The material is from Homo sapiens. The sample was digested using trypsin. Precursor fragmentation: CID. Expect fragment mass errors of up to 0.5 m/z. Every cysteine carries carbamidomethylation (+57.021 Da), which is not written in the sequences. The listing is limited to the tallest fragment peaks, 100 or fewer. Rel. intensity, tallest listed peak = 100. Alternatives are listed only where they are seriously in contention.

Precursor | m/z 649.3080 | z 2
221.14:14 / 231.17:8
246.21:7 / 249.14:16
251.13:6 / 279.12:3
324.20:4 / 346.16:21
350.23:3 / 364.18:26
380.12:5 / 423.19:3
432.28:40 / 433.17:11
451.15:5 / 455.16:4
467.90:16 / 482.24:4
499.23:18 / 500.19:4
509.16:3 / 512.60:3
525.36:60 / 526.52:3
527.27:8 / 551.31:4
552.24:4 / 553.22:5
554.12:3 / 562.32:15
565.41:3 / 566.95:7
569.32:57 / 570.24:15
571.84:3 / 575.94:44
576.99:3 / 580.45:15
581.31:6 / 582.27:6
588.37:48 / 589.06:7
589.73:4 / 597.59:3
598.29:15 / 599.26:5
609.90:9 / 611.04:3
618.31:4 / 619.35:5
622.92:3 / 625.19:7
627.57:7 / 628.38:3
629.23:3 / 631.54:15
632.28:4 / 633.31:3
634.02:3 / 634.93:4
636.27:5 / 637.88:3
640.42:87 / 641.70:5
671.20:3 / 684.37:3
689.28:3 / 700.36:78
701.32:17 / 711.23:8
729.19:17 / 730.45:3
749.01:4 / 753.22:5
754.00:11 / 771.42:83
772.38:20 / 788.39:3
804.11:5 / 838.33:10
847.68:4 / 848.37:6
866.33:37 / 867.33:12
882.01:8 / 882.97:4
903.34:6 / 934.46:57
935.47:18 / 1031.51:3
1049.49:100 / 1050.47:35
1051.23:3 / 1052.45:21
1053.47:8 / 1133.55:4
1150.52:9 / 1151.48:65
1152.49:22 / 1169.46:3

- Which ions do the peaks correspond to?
  246.21 y2; 432.28 y3; 569.32 y4; 700.36 y5; 771.42 y6; 934.46 y7; 467.90 y7^2; 1049.49 y8; 525.36 y8^2; 1150.52 y9; 575.94 y9^2; 249.14 b2; 364.18 b3; 527.27 b4; 598.29 b5; 729.19 b6; 866.33 b7; 1052.45 b8; 1151.48 b9; 551.31 y4-H2O; 1031.51 y8-H2O; 231.17 b2-H2O; 346.16 b3-H2O; 509.16 b4-H2O; 711.23 b6-H2O; 848.37 b7-H2O; 221.14 a2; 499.23 a4; 838.33 a7; 640.42 precursor-H2O^2; 433.17 y3 isotope; 570.24 y4 isotope; 599.26 b5 isotope; 701.32 y5 isotope; 772.38 y6 isotope; 867.33 b7 isotope; 935.47 y7 isotope; 1050.47 y8 isotope; 1053.47 b8 isotope; 1152.49 b9 isotope

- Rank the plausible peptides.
    FTDYAMHWVK - secure, 99%

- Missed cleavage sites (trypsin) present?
  It has none.

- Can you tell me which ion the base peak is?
  For m/z 1049.49, the assignment is y8: the last 8 residues (DYAMHWVK), charge 1+.

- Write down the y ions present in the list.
  y2, y3, y4, y5, y6, y7, y8 and y9.

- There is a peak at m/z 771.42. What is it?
  Peak m/z 771.42 -> y6: the last 6 residues (AMHWVK), charge 1+.